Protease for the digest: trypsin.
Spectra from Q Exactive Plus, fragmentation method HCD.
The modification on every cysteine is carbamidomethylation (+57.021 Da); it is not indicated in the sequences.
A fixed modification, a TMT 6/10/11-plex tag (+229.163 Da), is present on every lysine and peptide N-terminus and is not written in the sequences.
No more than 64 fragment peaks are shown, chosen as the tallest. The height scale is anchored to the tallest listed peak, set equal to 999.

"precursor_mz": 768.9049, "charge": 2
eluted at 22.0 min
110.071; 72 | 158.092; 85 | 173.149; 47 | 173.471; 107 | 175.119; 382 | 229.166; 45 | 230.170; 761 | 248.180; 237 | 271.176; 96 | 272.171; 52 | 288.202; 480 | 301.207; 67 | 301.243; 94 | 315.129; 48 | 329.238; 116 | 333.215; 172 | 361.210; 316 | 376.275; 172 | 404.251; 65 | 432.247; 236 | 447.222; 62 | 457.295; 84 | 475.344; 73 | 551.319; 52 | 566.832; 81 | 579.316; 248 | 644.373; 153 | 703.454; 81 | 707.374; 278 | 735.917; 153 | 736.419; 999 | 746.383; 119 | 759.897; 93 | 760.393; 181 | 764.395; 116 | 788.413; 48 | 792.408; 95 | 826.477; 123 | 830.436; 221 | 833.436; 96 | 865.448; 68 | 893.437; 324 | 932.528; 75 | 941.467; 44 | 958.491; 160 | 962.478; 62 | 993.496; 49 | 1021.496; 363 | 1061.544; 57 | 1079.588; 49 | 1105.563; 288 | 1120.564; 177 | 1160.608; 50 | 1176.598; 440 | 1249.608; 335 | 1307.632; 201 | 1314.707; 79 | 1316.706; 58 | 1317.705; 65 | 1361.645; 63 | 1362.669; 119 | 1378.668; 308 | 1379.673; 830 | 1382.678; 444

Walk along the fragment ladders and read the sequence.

Precursor m/z 768.9049 at 2+ works out to 1535.795 Da neutral mass.

y ladder, starting at 19.018 for water plus a proton, read from the C-terminus:
y1 175.119: +156.101 = R
y2 288.202: +113.083 = L/I
y(n) 644.373: +356.171 = an open gap
y(n) 830.436: +186.063 = perhaps W, or A + D, or E + G (order unknown)
y(n) 958.491: +128.055 = Q
y(n) 1105.563: +147.072 = F
y(n) 1176.598: +71.035 = A
The last y ion falls 360.20 short of MH+, which corresponds to M with the terminal +229.16

b ladder from the N-terminus, baseline proton = 1.007:
b1 361.210: +360.203 = M with the terminal +229.16
b2 432.247: +71.037 = A
b3 579.316: +147.069 = F
b4 707.374: +128.058 = Q
b5 764.395: +57.021 = G
b6 893.437: +129.042 = E
b7 1021.496: +128.059 = Q
b8 1120.564: +99.068 = V
b9 1249.608: +129.044 = E
From: last b ion; to: whole peptide (MH+ - H2O); difference: 269.18 = perhaps L/I + R (order unknown)

MAFQGEQVELR, calculated mass 1535.797 Da, is the peptide that was matched. Note that the steps do not separate L from I.

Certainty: almost certain, 99%
Fragment ions:
158.09,y1-NH3+
175.12,y1+
230.17,cleaved tag
271.18,y2-NH3+
288.20,y2+
315.13,internal QGE
333.22,a1+
361.21,b1+
404.25,a2+
432.25,b2+
551.32,a3+
579.32,b3+
644.37,y5+
707.37,b4+
746.38,b5-H2O+
759.90,p-H2O++
760.39,p-NH3++
764.40,b5+
830.44,y7+
865.45,a6+
893.44,b6+
941.47,y8-NH3+
958.49,y8+
993.50,a7+
1021.50,b7+
1105.56,y9+
1120.56,b8+
1176.60,y10+
1249.61,b9+
Looks chimeric with: VQFGGDEVVK (2+), giving y1+ 376.28, b2+ 457.30, y2+ 475.34, y4+ 703.45, b6+ 833.44, y7+ 932.53, b7+ 962.48, b8+ 1061.54, y8+ 1079.59, b9+ 1160.61